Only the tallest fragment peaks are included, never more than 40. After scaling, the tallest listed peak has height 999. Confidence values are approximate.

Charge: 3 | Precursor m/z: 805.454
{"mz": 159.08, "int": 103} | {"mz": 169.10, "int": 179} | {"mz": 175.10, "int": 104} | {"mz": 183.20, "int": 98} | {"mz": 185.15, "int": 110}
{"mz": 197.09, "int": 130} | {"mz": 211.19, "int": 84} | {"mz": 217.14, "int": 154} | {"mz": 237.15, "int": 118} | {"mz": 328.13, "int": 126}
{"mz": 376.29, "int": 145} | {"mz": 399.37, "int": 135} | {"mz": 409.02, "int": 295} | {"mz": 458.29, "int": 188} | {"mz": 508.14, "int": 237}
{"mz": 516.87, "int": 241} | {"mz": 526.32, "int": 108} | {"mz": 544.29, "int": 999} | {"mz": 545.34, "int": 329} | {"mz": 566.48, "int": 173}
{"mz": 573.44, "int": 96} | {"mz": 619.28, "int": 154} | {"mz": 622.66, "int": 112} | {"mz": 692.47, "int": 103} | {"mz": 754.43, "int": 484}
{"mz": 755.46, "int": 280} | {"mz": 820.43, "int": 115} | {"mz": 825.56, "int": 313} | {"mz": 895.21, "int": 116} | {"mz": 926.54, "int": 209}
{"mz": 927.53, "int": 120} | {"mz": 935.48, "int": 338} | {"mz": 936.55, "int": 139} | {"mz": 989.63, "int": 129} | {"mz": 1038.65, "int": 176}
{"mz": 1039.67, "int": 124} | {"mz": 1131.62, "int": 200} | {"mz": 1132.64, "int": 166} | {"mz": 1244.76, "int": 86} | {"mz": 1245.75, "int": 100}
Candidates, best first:
1) VHTAVLAGADPVIMLTAPIPATQK	99%
Modifications: none
Molecular formula: C109H184N28O31S
Matched intensity: 65%
Backbone bonds with an ion: 12 of 23
From protein: Acyl-CoA dehydrogenase (MSMEG_5199, A0R2Q7)
Order taken from the database: V1-H2, T3-V5, L6-A9, M14-L15, P18-I19, P20-A21, T22-K24
Ions assigned:
  376.29 y3
  544.29 y5
  754.43 y7
  825.56 y8
  926.54 y9
  237.15 b2
  508.14 b5
  820.43 b9
  935.48 b10
  516.87 b11++
  1131.62 b12
  566.48 b12++
  1244.76 b13
  622.66 b13++
  526.32 y5-H2O
  545.34 y5 isotope
  755.46 y7 isotope
  927.53 y9 isotope
  936.55 b10 isotope
  1132.64 b12 isotope

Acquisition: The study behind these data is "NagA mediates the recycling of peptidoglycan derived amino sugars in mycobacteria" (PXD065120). The sample analysed here came from Mycolicibacterium smegmatis. Recorded for this sample: material: whole cells; medium: Middlebrook 7H9; time: mid-exponential phase (OD600 0.8); genotype: nagA deletion mutant. The peptides come from proteins digested with trypsin. The mass spectrometer was Orbitrap Fusion. Fragments were measured at unit resolution, so match them within 0.5 m/z.